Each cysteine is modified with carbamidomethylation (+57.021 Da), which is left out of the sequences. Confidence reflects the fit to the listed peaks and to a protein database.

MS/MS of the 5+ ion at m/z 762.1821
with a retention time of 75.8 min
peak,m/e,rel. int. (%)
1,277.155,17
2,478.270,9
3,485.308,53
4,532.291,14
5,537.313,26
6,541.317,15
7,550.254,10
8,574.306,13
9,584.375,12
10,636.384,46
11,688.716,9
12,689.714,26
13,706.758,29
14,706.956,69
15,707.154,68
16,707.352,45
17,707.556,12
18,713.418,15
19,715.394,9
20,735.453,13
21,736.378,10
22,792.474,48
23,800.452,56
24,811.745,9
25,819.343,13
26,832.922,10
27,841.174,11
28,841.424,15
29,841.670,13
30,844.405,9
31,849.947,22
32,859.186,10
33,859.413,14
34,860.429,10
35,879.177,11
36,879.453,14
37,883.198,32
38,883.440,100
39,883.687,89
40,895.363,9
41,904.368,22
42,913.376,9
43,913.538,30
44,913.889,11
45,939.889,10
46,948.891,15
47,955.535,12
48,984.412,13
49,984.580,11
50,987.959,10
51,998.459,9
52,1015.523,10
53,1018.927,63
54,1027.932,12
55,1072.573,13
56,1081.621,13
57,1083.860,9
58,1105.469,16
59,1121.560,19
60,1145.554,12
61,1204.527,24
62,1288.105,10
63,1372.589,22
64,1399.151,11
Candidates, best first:
1. YLPALQGCRSVEEFQCLNRIEEGTYGVVYRAK isolated at M+1: 0.50
Neutral mass: 3805.874 Da (M+1 peak)
What each peak is: 277.155 = b(2), 478.270 = y(8) 2+, 537.313 = y(4), 636.384 = y(5), 735.453 = y(6), 792.474 = y(7), 955.535 = y(8)

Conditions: This one is from Homo sapiens. Sample conditions: strain: U2OS; treatment: untreated; time: 0 h; extract: His10-SUMO-2 conjugate purification (denaturing). Proteins were digested with trypsin. Fragmented by HCD.